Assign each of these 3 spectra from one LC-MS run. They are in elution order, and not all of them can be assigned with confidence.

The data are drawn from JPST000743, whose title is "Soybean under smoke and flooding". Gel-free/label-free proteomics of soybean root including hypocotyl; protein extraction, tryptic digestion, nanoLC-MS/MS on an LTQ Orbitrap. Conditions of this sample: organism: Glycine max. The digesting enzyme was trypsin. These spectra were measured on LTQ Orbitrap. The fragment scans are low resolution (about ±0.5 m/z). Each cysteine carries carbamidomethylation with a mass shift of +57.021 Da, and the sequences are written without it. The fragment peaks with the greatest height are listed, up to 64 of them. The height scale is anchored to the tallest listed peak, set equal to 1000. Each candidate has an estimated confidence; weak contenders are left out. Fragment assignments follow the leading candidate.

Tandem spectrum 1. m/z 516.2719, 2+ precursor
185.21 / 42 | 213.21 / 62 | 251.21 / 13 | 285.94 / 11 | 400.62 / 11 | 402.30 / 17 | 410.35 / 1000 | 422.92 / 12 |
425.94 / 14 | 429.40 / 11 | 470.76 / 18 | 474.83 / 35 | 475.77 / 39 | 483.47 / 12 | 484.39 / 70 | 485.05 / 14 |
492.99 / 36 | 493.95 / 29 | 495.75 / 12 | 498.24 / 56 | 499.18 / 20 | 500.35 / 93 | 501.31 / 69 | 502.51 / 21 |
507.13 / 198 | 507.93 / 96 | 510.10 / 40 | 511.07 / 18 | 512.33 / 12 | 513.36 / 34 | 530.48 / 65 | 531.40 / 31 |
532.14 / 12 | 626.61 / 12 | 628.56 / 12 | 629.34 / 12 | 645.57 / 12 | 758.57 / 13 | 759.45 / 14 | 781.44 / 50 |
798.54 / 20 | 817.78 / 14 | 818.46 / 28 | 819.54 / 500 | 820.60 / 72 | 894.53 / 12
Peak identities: none made
First choice: unidentified

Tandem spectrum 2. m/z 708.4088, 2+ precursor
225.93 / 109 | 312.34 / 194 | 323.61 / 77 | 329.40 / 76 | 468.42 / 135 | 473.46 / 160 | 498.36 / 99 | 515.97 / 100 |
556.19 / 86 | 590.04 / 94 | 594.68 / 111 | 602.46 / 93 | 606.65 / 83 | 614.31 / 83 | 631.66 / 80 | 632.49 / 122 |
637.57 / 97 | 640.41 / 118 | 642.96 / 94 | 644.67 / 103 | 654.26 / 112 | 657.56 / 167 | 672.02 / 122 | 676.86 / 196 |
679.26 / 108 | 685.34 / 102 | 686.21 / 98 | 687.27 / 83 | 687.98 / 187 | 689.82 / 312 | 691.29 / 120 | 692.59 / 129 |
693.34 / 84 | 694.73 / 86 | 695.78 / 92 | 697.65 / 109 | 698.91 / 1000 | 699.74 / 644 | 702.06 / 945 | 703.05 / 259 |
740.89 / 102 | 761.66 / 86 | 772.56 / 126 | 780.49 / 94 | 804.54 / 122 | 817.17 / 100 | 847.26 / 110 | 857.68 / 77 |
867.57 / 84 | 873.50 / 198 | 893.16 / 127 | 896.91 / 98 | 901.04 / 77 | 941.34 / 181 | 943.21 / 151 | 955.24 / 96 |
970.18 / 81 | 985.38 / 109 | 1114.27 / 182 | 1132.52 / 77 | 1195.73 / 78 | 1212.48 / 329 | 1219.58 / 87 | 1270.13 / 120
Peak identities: none made
First choice: no peptide assigned

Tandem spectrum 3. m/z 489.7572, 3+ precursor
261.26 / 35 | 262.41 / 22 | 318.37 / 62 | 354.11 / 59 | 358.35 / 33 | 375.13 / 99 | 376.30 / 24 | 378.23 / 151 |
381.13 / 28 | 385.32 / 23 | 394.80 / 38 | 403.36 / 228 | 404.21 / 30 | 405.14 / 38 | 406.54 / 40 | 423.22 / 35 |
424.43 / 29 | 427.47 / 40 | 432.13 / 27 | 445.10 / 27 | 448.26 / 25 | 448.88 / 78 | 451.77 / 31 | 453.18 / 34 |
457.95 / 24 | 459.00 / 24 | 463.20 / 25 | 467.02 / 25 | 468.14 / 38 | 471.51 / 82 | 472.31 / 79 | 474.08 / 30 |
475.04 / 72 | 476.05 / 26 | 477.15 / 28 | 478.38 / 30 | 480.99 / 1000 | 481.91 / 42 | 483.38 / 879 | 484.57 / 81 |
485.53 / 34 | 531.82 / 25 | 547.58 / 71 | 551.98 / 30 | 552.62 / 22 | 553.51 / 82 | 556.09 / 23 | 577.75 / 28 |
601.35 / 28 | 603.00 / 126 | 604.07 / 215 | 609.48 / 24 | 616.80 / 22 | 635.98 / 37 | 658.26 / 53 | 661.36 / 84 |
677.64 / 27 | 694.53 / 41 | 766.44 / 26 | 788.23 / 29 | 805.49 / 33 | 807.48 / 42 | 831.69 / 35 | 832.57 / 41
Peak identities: none made
First choice: no peptide assigned